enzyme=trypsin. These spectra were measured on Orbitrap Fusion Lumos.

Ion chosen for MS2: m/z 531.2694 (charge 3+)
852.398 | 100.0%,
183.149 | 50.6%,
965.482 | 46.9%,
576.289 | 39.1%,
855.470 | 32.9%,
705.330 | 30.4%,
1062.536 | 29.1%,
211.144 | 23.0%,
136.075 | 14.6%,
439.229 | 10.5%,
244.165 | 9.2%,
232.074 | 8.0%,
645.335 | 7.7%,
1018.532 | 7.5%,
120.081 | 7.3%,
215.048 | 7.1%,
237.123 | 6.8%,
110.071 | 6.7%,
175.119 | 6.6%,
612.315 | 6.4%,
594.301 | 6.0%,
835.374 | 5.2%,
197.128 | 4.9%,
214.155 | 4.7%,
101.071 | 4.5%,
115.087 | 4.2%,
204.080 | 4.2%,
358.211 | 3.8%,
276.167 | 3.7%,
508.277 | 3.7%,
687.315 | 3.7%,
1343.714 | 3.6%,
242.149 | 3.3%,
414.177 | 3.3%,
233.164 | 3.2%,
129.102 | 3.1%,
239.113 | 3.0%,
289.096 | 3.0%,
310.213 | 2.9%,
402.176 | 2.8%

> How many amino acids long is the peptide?
13 amino acid residues.

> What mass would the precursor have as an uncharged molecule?
1590.786 Da, calculated as (m/z − 1.00728) × 3.

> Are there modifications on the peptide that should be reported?
Yes. Mods: carbamidomethylation on C2.

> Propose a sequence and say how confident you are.
1) AC[Carbamidomethyl]QLTYPLHTYPK, probability 99%

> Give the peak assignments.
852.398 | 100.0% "?",
183.149 | 50.6% "?",
965.482 | 46.9% "?",
576.289 | 39.1% "?",
855.470 | 32.9% "y7+",
705.330 | 30.4% "?",
1062.536 | 29.1% "?",
211.144 | 23.0% "?",
136.075 | 14.6% "immonium Y",
439.229 | 10.5% "?",
244.165 | 9.2% "y2+",
232.074 | 8.0% "b2+",
645.335 | 7.7% "y5+",
1018.532 | 7.5% "y8+",
120.081 | 7.3% "?",
215.048 | 7.1% "?",
237.123 | 6.8% "?",
110.071 | 6.7% "immonium H",
175.119 | 6.6% "?",
612.315 | 6.4% "?",
594.301 | 6.0% "?",
835.374 | 5.2% "?",
197.128 | 4.9% "?",
214.155 | 4.7% "?",
101.071 | 4.5% "immonium Q",
115.087 | 4.2% "?",
204.080 | 4.2% "a2+",
358.211 | 3.8% "?",
276.167 | 3.7% "?",
508.277 | 3.7% "y4+",
687.315 | 3.7% "?",
1343.714 | 3.6% "?",
242.149 | 3.3% "?",
414.177 | 3.3% "?",
233.164 | 3.2% "?",
129.102 | 3.1% "y1-H2O+",
239.113 | 3.0% "?",
289.096 | 3.0% "?",
310.213 | 2.9% "?",
402.176 | 2.8% "?"

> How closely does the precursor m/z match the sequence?
The theoretical value, m/z 531.2694, yields a relative error of 0.0 ppm.

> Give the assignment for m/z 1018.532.
For m/z 1018.532, the assignment is y8+: the last 8 residues (YPLHTYPK), charge 1+.